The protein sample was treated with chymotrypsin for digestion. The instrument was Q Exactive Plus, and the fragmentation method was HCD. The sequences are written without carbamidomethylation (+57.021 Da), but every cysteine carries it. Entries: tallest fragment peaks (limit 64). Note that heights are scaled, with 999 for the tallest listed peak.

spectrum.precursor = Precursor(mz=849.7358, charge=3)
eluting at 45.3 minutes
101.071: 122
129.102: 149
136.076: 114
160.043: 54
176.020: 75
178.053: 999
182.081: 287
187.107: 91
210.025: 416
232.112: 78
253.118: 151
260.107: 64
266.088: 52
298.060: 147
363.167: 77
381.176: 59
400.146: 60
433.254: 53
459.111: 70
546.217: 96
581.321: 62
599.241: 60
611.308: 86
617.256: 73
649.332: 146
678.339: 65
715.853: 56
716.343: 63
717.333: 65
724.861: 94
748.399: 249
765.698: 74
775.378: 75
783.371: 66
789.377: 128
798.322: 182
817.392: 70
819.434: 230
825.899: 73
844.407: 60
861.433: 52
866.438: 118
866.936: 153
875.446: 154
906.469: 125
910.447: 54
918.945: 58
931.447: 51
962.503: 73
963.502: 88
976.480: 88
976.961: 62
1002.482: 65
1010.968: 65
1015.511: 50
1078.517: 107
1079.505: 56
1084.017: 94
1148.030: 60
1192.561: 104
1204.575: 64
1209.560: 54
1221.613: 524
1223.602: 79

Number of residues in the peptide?
It has 23 residues.

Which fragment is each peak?
- 182.081: y1
- 253.118: y2
- 381.176: y3
- 798.322: y7
- 678.339: y12²⁺
- 433.254: b3
- 649.332: b5
- 748.399: b6
- 819.434: b7
- 906.469: b8
- 963.502: b9
- 1078.517: b10
- 1192.561: b11
- 724.861: b13²⁺
- 775.378: b14²⁺
- 825.899: b15²⁺
- 875.446: b16²⁺
- 918.945: b17²⁺
- 976.480: b18²⁺
- 1084.017: b20²⁺
- 1148.030: b21²⁺
- 363.167: y3-H2O
- 1209.560: y11-H2O
- 715.853: b13-H2O²⁺
- 716.343: b13-NH3²⁺
- 817.392: b15-NH3²⁺
- 866.438: b16-H2O²⁺
- 866.936: b16-NH3²⁺
- 910.447: b17-NH3²⁺
- 1010.968: b19-H2O²⁺
- 187.107: int(VS)
- 101.071: immonium Q
- 136.076: immonium Y

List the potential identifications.
RYLSEVASGDNKQTTVSN[Deamidated]SQQAY
Match probability: 95%
Alternatives: none